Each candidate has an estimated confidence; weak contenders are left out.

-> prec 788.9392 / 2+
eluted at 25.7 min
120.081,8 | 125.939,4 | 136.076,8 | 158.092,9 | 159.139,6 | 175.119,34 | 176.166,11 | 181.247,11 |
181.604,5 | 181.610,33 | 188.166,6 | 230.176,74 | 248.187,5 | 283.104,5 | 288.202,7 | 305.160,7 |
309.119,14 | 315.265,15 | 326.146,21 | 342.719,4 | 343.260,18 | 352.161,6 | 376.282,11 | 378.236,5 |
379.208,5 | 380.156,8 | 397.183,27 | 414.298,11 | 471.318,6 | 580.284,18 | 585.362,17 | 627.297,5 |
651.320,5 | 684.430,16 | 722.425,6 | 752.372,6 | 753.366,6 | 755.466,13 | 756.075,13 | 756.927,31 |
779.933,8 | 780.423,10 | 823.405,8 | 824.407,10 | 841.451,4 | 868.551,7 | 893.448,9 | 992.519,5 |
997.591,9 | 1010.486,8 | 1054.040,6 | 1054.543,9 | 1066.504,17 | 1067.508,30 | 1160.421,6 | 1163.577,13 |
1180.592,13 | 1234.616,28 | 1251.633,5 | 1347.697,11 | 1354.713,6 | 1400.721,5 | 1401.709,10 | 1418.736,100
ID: (tmt)-LAGNVALENSGFR
Confidence in the match: high
Calculated monoisotopic mass: 1575.8572 Da
Precursor error: +4.2 ppm
Bonds covered: 10 of 12
Protein's organism: Escherichia coli
Order not shown by the fragments: N9-S10, G11-F12
Assigned peaks: 175.12 is y1 | 379.21 is y3 | 580.28 is y5 | 893.45 is y8 | 992.52 is y9 | 1163.58 is y11 | 1234.62 is y12 | 343.26 is b1 | 414.30 is b2 | 471.32 is b3 | 585.36 is b4 | 684.43 is b5 | 755.47 is b6 | 868.55 is b7 | 997.59 is b8 | 158.09 is y1-NH3 | 305.16 is y2-NH3 | 315.27 is a1 | 779.93 is p-H2O²⁺ | 780.42 is p-NH3²⁺ | 120.08 is imm F

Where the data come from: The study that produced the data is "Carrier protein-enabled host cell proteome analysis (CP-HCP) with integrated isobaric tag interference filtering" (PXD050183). The specimen is from Escherichia coli. Conditions of this sample: strain: DH5-alpha; material: cell lysate digest; medium: LB broth. Cleaved with trypsin. MS instrument: Orbitrap Fusion | fragmentation: HCD.